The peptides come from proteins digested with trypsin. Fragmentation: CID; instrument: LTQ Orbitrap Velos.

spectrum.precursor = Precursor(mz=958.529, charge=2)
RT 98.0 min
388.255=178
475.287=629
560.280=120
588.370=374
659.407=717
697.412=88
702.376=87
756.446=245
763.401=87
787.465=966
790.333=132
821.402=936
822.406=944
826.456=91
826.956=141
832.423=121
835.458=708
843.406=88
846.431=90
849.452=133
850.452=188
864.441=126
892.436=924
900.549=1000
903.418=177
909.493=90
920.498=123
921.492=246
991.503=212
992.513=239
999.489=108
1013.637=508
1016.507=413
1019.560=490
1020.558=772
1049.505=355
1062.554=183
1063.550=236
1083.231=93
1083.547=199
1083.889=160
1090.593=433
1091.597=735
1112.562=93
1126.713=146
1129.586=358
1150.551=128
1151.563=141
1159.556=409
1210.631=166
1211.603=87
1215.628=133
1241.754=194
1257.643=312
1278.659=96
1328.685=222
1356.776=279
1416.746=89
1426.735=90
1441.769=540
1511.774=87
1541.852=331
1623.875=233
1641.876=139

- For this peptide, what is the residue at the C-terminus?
  K, lysine.

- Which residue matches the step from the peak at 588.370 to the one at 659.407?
  The spacing comes out at 71.037. That corresponds to alanine (A), residue mass 71.037.

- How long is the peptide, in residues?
  Peptide length = 18 residues.

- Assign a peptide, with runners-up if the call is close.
  VFQGQDDLLLQALSIGAK
Est. probability: 99%

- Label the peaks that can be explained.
  388.255 y4
475.287 y5
560.280 b5
588.370 y6
659.407 y7
787.465 y8
790.333 b7
826.456 y16-H2O++
826.956 y16-H2O++ isotope
835.458 y16++
900.549 y9
903.418 b8
1013.637 y10
1016.507 b9
1112.562 b10-NH3
1126.713 y11
1129.586 b10
1241.754 y12
1257.643 b11
1328.685 b12
1356.776 y13
1441.769 b13
1511.774 b14-NH3
1541.852 y15
1623.875 b15-H2O
1641.876 b15

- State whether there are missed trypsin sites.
  Zero.

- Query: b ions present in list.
  b5, b7, b8, b9, b10, b11, b12, b13 and b15.